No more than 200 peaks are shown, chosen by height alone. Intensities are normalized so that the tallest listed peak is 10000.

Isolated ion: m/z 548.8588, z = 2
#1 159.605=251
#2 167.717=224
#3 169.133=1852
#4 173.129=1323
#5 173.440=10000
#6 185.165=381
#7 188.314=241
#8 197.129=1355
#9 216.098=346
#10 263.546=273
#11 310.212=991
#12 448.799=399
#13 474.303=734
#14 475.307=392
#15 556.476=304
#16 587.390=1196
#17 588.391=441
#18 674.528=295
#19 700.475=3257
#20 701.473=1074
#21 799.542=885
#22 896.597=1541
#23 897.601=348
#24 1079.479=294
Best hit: SIPVLISVLR, probability 99%
Mods: none
Formula: C51H93N13O13
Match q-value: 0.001
From protein: Lipid kinase (CD630_20600, Q188C7)
Residues: 229-238
Precursor neutral mass: 1095.703 Da
Order not fixed by the main ion series: S1-I2, S7-R10
Peak assignments: 173.129 [a(2)]; 310.212 [IPV internal]; 448.799 [y(8)++]; 474.303 [y(4)]; 475.307 [y(4) iso1]; 587.390 [y(5)]; 588.391 [y(5) iso1]; 700.475 [y(6)]; 701.473 [y(6) iso1]; 799.542 [y(7)]; 896.597 [y(8)]; 897.601 [y(8) iso1]

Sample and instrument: Sample from Clostridioides difficile 630. Sample details: strain: 630; material: cell lysate; extract: RNA-bait pull-down eluate (streptavidin beads). The proteins were cleaved with trypsin. How were the spectra acquired? On Orbitrap Fusion, using HCD.